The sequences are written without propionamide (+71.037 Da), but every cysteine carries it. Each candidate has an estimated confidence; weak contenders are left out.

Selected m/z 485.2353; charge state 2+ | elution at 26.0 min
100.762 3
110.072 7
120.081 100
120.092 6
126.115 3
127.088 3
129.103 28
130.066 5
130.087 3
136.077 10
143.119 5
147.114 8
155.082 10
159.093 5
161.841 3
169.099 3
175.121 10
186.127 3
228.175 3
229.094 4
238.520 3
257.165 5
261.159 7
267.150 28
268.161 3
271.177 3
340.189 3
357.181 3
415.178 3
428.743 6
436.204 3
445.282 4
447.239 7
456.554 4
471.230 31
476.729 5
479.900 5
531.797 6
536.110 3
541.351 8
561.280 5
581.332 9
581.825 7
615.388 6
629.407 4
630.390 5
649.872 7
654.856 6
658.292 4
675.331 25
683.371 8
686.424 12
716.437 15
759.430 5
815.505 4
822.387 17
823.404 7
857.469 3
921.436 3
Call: FFNNWNK - firm, 99%
Mods: none; Molecular formula: C47H60N12O11; Calculated mass: 968.4505 Da; Precursor mass error: +5.8 ppm; Cleavages seen: 6 of 6; Observed mass: 968.456 Da
Peak identities:
120.081 imm(F)
129.103 y_1-H2O
130.087 y_1-NH3
147.114 y_1
159.093 imm(W)
229.094 internal-NN
261.159 y_2
267.150 a_2
415.178 internal-NNW
447.239 y_3
476.729 precursor-NH3++
561.280 y_4
658.292 y_5-NH3
675.331 y_5
822.387 y_6

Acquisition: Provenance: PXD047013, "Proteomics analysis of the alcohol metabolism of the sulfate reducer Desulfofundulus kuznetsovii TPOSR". In terms of species, the sample is from Desulfofundulus sp. TPOSR. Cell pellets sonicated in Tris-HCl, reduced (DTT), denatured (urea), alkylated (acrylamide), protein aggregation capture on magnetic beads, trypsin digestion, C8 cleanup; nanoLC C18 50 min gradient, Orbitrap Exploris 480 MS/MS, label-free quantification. Conditions of this sample: strain: TPOSR (DSM 110707); genome: GCF_011393055.1; material: cells; treatment: lactate (20 mM) as electron donor; time: mid-exponential phase. Peptides were produced with trypsin as the protease. Fragmentation was carried out by HCD, with Orbitrap Exploris 480 as the instrument.